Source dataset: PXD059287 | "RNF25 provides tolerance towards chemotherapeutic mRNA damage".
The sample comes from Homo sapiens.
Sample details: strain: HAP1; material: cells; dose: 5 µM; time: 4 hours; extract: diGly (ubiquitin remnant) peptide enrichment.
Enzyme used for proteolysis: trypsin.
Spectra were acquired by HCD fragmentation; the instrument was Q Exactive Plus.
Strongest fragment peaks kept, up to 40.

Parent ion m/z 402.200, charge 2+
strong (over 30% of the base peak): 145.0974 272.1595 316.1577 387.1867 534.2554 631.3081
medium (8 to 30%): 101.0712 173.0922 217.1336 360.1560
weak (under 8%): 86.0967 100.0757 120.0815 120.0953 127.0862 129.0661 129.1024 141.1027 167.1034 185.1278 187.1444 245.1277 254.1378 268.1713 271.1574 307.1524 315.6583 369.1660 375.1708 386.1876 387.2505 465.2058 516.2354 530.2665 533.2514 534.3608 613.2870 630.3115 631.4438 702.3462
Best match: TAPFDSR[+10.0083]
Conf.: near certain
Lower-ranked matches: none
Modifications: a heavy SILAC label on R7
Protein's organism: Homo sapiens
Assigned peaks:
| m/z | ion |
|---|---|
| 120.0815 | immonium F |
| 145.0974 | a2 |
| 173.0922 | b2 |
| 185.1278 | y1 |
| 217.1336 | internal-PF-28 |
| 245.1277 | internal-PF |
| 272.1595 | y2 |
| 307.1524 | y5-18^2 |
| 316.1577 | y5^2 |
| 360.1560 | internal-PFD |
| 387.1867 | y3 |
| 534.2554 | y4 |
| 631.3081 | y5 |
| 702.3462 | y6 |